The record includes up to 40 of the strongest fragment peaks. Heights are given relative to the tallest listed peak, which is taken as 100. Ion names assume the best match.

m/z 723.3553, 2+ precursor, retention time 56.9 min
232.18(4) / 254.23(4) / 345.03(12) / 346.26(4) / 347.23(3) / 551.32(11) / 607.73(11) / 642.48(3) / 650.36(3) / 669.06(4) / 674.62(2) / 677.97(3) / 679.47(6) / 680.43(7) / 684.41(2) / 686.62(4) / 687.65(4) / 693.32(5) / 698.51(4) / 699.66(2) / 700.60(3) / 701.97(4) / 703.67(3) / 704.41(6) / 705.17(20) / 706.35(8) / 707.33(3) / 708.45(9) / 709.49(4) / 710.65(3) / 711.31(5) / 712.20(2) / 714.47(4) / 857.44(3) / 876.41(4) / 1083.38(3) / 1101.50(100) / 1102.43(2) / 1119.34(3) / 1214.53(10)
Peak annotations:
876.41 → y8
1101.50 → y10 +PQ
551.32 → y10 2+
1214.53 → y11 +I
607.73 → y11 2+
345.03 → b3 +AC[Carbamidomethyl]I
1119.34 → b10
1083.38 → y10-H2O
714.47 → prec-H2O 2+
Candidate sequences:
1. AC[Carbamidomethyl]IPQSFTVDSSK[Label:13C(6)] | 0.98
PTMs: carbamidomethylation on C2 and a heavy SILAC label on K13; Elemental formula: C55[13C]6H98N16O22S; Theoretical neutral mass: 1444.6964 Da; Precursor mass error: -0.2 ppm; Bond coverage: 4 of 12; From protein: Filamin-B (Flnb, Q80X90); Position in protein: 1437-1449; Organism: Mus musculus; Precursor neutral mass: 1444.696 Da; Order taken from the database: A1-C2, P4-Q5, S6-D10, S11-K13

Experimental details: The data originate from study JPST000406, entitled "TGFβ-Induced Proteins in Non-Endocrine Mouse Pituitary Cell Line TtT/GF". Sample species: Mus musculus. Conditions of this sample: strain: TtT/GF; material: cultured cells; silac mix: vehicle (light) and TGFβ (heavy); fraction: fraction 12. The proteins underwent trypsin digestion. Instrument of acquisition: LTQ Orbitrap. Fragments were measured at unit resolution, so match them within 0.5 m/z.